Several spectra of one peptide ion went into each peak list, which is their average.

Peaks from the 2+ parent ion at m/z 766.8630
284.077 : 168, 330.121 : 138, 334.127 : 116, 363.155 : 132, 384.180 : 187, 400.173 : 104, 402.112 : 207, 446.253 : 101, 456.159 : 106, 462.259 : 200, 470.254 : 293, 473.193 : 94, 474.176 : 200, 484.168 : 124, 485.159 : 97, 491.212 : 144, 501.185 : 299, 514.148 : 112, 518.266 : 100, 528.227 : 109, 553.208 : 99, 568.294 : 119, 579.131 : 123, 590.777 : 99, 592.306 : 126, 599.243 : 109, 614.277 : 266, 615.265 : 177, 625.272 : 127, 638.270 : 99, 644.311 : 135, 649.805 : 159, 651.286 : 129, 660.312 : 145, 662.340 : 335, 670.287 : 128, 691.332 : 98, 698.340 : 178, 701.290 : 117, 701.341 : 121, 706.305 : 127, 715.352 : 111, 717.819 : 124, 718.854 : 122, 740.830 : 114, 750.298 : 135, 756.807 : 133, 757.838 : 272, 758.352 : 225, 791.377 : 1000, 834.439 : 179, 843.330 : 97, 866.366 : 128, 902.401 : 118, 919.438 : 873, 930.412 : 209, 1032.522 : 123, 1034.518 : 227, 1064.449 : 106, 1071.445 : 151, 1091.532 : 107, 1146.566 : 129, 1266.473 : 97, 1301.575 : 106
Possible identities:
#1 VDDGNIQEAESSLR, 99%
Elemental formula: C61H101N19O27; Calculated monoisotopic mass: 1531.7114 Da; Explained intensity: 43%; Bonds covered: 7 of 13; Order not fixed by the main ion series: V1-D3, A9-E10, S11-R14
Fragment assignments: 330.12: b(3), 400.17: internal DGNI, 462.26: y(4), 473.19: a(5), 484.17: b(5)-NH3, 501.19: b(5), 614.28: b(6), 651.29: y(12)-NH3^2, 662.34: y(6), 757.84: parent-H2O^2, 758.35: parent-NH3^2, 791.38: y(7), 902.40: y(8)-NH3, 919.44: y(8), 1032.52: y(9), 1071.45: b(10), 1146.57: y(10), 1301.58: y(12)-NH3

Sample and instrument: The sample comes from Zea mays. Fragmentation mode: CID.